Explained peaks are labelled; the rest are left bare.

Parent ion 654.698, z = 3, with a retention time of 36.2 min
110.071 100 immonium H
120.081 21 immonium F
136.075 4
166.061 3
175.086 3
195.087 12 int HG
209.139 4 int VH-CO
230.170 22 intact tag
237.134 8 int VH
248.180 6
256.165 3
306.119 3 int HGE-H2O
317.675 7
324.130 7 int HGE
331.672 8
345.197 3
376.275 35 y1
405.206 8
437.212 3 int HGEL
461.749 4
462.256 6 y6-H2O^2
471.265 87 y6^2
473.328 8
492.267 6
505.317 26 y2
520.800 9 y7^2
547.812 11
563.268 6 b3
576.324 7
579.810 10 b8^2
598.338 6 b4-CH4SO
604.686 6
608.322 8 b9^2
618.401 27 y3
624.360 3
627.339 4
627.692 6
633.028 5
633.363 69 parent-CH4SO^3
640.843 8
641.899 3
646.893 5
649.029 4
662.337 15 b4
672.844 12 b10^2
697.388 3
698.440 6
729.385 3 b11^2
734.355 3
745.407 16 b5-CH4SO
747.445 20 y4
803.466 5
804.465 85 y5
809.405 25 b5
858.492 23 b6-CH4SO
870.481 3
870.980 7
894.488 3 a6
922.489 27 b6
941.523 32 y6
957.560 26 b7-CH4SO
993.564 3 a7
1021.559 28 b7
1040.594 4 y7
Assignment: [+229.1629]-GM[+15.9949]EVFLVHGELEK[+229.1629]
Confidence: 0.99
PTMs: a TMT 6/10/11-plex tag on the N-terminus, oxidation on M2 and a TMT 6/10/11-plex tag on K13 | Elemental formula: C83[13C]8H146N18[15N]2O25S | Intensity explained: 84% | Measured neutral mass: 1961.072 Da | Order not shown by the fragments: G1-E3

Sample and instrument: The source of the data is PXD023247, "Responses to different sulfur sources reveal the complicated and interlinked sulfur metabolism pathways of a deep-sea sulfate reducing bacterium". The sample was prepared from Oceanidesulfovibrio marinus. Recorded for this sample: run type: fraction series; strain: CS1; material: cells. Protein cleavage by trypsin. Acquired on Q Exactive Plus with HCD.